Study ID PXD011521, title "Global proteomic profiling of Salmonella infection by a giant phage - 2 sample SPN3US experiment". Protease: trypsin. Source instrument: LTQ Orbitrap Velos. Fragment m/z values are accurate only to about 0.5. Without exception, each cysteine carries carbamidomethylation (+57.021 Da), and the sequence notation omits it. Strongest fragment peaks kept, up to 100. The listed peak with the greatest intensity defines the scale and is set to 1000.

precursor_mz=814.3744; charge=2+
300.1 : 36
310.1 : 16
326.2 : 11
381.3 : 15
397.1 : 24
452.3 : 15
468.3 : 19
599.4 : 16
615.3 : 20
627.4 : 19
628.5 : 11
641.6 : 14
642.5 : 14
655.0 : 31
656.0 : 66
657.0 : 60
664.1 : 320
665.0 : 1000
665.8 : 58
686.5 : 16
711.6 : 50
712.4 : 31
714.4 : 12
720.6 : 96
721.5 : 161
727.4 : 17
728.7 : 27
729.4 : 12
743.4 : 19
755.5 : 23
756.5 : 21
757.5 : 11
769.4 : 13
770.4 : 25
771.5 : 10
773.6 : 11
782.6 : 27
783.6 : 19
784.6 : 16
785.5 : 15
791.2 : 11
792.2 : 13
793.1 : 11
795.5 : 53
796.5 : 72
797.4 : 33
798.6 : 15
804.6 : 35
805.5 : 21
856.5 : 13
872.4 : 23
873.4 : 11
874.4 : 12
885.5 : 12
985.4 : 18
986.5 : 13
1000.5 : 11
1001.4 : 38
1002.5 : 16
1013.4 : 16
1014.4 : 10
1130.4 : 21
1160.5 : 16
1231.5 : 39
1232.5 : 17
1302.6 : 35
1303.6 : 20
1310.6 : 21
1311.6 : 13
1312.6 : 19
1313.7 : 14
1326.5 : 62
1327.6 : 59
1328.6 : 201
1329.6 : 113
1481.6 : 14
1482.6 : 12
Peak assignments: no ion series assigned
Matches: no reliable match
Observed mass: 1626.734 Da